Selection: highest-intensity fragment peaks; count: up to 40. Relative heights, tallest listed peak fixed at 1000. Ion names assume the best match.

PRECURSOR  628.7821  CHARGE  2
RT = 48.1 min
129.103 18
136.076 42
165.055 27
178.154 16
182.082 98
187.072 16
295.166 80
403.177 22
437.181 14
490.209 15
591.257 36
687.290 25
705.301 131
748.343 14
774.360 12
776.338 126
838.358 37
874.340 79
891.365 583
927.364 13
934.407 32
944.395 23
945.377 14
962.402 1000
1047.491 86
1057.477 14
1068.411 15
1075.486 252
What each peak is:
136.076  Imm-Y
182.082  y1
187.072  int. AD
295.166  y2
403.177  b3
437.181  b8-H2O 2+
490.209  b4
591.257  b5
687.290  b6-H2O
705.301  b6
748.343  a7
776.338  b7
874.340  b8-NH3
891.365  b8
934.407  a9
944.395  b9-H2O
945.377  b9-NH3
962.402  b9
1047.491  a10
1057.477  b10-H2O
1075.486  b10
Likeliest peptide: RMDSTNADALY
How sure: confident
Lower-ranked matches: n/a
Mods: none | Elemental formula: C51H81N15O20S | Calculated monoisotopic mass: 1255.5503 Da | Precursor mass error: -0.5 ppm | Explained intensity: 95% | Backbone bonds with an ion: 8 of 10 | From protein: DnaJ homolog subfamily C member 7 (DNAJC7, Q99615) | Residues: 204-214 | Organism: Homo sapiens | Observed mass: 1255.550 Da

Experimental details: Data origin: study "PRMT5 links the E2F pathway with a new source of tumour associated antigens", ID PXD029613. Taxon: Homo sapiens. Conditions of this sample: strain: HCT116; material: colon cancer cells. The experiment did not involve protease digestion of the sample. Instrument of acquisition: Orbitrap Fusion Lumos.